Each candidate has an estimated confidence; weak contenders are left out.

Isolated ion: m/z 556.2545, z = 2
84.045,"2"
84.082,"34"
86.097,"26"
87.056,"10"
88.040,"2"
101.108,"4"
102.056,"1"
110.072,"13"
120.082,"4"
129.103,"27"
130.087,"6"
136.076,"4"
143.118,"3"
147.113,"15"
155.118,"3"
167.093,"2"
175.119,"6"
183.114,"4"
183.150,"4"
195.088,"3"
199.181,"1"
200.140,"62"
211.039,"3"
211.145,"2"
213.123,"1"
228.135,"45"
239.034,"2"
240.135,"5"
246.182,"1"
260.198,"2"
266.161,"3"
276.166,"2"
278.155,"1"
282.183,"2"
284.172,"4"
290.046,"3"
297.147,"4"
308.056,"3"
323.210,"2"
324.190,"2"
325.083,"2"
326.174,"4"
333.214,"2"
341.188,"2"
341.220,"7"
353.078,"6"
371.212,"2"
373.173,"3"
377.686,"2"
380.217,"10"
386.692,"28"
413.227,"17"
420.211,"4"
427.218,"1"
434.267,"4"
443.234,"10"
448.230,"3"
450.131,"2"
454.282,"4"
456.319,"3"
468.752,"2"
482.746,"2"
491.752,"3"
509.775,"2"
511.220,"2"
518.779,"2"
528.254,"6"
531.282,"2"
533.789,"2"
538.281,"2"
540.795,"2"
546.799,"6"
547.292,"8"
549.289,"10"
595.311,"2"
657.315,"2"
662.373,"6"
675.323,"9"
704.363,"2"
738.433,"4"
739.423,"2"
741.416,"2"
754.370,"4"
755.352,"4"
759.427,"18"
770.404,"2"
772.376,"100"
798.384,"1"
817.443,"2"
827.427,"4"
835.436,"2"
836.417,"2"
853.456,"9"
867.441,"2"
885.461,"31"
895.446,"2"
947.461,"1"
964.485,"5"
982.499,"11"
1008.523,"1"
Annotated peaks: {"y1": 147.113, "y2": 246.182, "y3": 333.214, "y5": 549.289, "y6": 662.373, "y7": 759.427, "y7^2": 380.217, "b2": 239.034, "b3": 353.078, "b4": 450.131, "y1-18": 129.103, "y1-17": 130.087, "y5-18": 531.282, "y7-18": 741.416, "y7-18^2": 371.212, "a2": 211.039, "a3": 325.083, "imm. K-17": 84.082, "imm. L/I": 86.097, "imm. N": 87.056, "imm. D": 88.040, "imm. K": 101.108}
Top hit: C[Trioxidation]SNPLDTSVK
Est. probability: 70%
Not ruled out: another sequence or form, 30%

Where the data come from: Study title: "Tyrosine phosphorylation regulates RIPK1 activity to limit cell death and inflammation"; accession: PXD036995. The specimen is from Homo sapiens. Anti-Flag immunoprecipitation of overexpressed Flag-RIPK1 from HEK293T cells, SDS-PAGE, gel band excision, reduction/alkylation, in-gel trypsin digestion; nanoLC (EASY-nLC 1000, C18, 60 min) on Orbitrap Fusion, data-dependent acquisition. Protein digestion was performed with trypsin. Note that the data were acquired on Orbitrap Fusion with HCD fragmentation.